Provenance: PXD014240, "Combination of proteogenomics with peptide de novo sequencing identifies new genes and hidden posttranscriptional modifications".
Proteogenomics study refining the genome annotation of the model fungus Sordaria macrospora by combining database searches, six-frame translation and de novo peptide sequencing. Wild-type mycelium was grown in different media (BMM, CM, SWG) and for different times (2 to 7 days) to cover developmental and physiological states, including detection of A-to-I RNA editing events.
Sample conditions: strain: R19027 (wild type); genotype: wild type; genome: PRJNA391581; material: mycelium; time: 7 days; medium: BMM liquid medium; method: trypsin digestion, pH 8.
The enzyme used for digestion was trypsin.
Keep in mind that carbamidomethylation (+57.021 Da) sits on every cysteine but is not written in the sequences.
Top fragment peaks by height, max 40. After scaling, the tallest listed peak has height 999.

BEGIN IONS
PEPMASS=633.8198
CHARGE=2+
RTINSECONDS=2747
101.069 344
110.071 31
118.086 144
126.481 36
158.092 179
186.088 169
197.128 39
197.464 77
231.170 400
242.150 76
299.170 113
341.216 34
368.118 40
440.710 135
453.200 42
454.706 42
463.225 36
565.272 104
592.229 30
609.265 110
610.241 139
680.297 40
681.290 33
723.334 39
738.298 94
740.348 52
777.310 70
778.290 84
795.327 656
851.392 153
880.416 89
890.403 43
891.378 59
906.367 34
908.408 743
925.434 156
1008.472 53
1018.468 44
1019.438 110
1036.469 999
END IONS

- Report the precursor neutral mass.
  Using (m/z − 1.00728) × 2, the mass is 1265.625 Da.

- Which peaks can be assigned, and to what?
  101.07: Q immonium | 110.07: H immonium | 118.09: y1 | 158.09: a2 | 186.09: b2 | 231.17: y2 | 242.15: internal-IQ | 299.17: b3 | 341.22: y3-18 | 368.12: internal-HDD | 454.71: b8^2+ | 565.27: b5 | 680.30: b6 | 777.31: b7-18 | 778.29: b7-17 | 795.33: b7 | 880.42: a8 | 890.40: b8-18 | 891.38: b8-17 | 908.41: b8 | 1008.47: a9 | 1018.47: b9-18 | 1019.44: b9-17 | 1036.47: b9

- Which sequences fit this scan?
  NAIEHDDIQIV - 99%

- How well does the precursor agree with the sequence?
  Error -0.1 ppm vs. calculated m/z 633.8199.

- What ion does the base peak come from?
  m/z 1036.469 is labelled b9, which refers to the first 9 residues (NAIEHDDIQ), charge 1+.